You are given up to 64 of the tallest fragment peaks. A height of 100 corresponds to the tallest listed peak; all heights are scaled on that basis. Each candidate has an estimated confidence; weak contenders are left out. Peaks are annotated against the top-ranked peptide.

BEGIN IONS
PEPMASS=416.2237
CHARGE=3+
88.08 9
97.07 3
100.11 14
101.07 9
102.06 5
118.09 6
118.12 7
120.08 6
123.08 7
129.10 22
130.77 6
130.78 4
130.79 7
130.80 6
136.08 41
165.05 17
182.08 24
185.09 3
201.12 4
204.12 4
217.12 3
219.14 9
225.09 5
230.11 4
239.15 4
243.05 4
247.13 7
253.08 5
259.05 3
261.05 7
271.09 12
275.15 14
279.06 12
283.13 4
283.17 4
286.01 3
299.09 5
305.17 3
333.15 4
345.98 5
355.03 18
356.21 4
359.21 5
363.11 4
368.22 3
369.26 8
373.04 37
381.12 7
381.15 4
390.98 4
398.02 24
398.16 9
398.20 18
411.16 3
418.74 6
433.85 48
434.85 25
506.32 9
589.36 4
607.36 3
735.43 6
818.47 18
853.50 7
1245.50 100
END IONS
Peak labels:
ion	m/z
y1+	182.08
y2+	283.13
b3+	369.26
b4+	506.32
b5+	607.36
b6+	735.43
b6++	368.22
b7++	418.74
b2-NH3+	239.15
b2-NH3++	120.08
b5-H2O+	589.36
b6-H2O++	359.21
b7-H2O+	818.47
immonium Q	101.07
immonium Y	136.08
Best candidate: RVIHTQTQTY
Confidence in the match: 0.99
Mods: none
Molecular formula: C54H87N17O17
Intensity explained: 22%
Precursor neutral mass: 1245.649 Da
Residues the ladder does not order: R1-I3

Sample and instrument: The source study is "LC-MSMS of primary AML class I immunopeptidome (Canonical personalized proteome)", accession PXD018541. Biological source: Homo sapiens. Recorded for this sample: material: leukemic blasts; clinical group: acute myeloid leukemia; extract: MHC class I peptides. Peptides analyzed as is, no protease digest. Data were collected on Q Exactive HF.